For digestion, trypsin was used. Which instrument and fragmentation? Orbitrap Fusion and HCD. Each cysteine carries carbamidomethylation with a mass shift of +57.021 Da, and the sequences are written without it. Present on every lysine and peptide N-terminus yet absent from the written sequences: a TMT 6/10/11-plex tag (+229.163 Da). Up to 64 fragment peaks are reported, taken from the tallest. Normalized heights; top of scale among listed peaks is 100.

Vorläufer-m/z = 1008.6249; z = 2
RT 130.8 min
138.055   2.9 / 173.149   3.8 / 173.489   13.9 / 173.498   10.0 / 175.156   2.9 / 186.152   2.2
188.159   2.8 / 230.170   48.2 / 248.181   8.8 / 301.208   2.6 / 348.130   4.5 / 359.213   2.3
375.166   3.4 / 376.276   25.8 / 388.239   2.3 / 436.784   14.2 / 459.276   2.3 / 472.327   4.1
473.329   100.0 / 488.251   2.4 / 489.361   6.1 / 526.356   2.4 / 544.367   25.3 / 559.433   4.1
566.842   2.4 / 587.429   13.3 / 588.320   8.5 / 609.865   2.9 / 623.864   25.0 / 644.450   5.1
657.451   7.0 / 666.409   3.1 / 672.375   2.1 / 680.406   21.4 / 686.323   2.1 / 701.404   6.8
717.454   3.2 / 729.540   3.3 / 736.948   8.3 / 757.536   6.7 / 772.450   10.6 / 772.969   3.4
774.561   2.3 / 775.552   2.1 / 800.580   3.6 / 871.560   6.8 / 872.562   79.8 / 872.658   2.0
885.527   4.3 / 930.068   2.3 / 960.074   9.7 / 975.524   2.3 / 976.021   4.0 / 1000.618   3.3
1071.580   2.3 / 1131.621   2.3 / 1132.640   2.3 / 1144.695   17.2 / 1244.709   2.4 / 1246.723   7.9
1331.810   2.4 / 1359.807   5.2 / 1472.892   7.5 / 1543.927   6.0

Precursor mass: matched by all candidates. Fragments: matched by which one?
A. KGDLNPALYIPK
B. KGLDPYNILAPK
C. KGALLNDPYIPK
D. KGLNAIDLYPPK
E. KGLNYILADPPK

The answer is B. Number of matched b and y ions: 7 for A, 17 for B, 5 for C, 7 for D and 7 for E.

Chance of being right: 99%
Assigned peaks: 230.170 cleaved tag, 375.166 internal PYN, 376.276 y1, 473.329 y2, 488.251 internal PYNI, 526.356 y3-H2O, 544.367 y3, 559.433 a1, 566.842 b6^2, 587.429 b1, 623.864 b7^2, 644.450 b2, 657.451 y4, 672.375 internal PYNILA, 680.406 b8^2, 729.540 a3, 736.948 b9^2, 757.536 b3, 872.562 b4, 1144.695 y8, 1246.723 b7, 1331.810 a8, 1359.807 b8, 1472.892 b9, 1543.927 b10